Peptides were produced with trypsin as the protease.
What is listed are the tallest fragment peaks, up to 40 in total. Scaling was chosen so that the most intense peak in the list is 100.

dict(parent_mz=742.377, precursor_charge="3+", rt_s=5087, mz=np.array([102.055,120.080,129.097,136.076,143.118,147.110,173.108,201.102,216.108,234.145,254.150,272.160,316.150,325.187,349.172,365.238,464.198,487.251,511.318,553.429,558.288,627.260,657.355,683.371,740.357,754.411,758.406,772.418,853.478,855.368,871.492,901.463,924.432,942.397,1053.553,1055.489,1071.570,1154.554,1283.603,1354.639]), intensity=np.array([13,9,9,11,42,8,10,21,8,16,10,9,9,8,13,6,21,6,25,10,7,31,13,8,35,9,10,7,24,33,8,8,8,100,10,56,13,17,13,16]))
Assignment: AVTASQVTIAEVISDLYDDSK
Posterior probability: 99%
Not ruled out: none close
Formula: C96H157N23O37; Matched intensity: 74%; Backbone bonds with an ion: 15 of 20; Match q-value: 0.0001; Precursor neutral mass: 2224.109 Da
Marked peaks: 942.397 -> y8, 1055.489 -> y9, 143.118 -> a2, 855.368 -> y7, 627.260 -> y5, 853.478 -> b9-H2O, 464.198 -> y4, 1154.554 -> y10, 234.145 -> y2, 1354.639 -> y12, 1071.570 -> b11, 1283.603 -> y11, 102.055 -> imm. E, 657.355 -> b7, 349.172 -> y3, 136.076 -> imm. Y, 758.406 -> b8, 254.150 -> b3-H2O, 1053.553 -> b11-H2O, 316.150 -> int. ISD, 272.160 -> b3, 871.492 -> b9, 147.110 -> y1, 325.187 -> b4-H2O, 558.288 -> b6